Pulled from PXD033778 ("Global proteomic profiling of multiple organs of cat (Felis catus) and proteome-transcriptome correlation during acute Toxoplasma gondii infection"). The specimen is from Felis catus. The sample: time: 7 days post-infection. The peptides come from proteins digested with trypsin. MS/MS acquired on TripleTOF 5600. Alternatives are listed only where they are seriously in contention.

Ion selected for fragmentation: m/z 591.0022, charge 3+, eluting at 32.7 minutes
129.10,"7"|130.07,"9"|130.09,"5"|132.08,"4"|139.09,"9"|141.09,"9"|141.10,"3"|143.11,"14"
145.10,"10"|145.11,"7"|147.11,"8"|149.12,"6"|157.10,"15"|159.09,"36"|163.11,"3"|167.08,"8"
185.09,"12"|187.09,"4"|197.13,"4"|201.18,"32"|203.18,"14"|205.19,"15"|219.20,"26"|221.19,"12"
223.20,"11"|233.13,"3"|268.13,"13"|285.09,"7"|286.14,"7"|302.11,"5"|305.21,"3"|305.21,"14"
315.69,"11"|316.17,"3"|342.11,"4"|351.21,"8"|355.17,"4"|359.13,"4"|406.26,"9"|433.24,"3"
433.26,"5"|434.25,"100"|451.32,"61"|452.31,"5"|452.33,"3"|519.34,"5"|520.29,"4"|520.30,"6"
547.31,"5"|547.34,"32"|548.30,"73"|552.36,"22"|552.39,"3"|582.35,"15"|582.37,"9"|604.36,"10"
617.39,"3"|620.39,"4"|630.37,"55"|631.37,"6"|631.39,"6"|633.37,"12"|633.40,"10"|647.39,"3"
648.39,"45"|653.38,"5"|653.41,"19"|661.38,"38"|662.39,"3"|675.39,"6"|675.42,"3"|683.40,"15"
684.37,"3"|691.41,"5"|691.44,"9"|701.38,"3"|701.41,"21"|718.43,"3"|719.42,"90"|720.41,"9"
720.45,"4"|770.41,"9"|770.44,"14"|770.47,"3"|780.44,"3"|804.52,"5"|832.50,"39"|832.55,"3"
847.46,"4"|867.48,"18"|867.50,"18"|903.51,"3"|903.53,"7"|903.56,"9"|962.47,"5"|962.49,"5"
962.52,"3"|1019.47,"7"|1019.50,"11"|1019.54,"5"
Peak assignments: 451.32 -> y1 +K[+304.2054], 552.36 -> y2 +T, 653.41 -> y3 +T, 434.25 -> b1 +[+304.2054]-E, 548.30 -> b2 +N, 661.38 -> b3 +I, 847.46 -> b4 +W, 962.49 -> b5 +D, 1019.50 -> b6 +G, 406.26 -> a1, 520.30 -> a2, 633.40 -> a3, 359.13 -> int. WDG, 159.09 -> W immonium, 305.21 -> intact tag
Peptide candidates:
1. [+304.2054]-ENIWDGVTTK[+304.2054]: highly likely
PTMs: an iTRAQ 8-plex tag on the N-terminus and an iTRAQ 8-plex tag on K10; Calculated mass: 1769.9773 Da; Precursor error: +4.2 ppm; Backbone bonds with an ion: 9 of 9; From protein: Protein kinase C (PRKCB, A0ABI7YS37); Taxon: Felis catus; Measured neutral mass: 1769.985 Da